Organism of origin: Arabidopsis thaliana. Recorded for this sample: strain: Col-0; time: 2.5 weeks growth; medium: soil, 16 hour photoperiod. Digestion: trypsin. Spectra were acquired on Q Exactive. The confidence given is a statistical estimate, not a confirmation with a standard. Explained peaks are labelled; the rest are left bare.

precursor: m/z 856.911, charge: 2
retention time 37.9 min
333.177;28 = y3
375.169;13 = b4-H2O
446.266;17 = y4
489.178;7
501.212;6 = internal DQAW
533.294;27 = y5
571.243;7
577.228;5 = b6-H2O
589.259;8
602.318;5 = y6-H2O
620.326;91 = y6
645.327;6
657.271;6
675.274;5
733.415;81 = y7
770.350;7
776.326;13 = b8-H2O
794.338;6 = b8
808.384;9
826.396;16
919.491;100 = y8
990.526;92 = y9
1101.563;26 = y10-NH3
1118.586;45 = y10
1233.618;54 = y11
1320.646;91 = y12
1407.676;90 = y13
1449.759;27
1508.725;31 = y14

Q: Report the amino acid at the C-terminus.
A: Lysine (K)

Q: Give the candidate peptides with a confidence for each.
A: GFTSSDQAWISSIGEK
Certainty: 99%
Not ruled out: none

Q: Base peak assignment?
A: The identity of the m/z 919.491 peak is y8: the last 8 residues (WISSIGEK), charge 1+.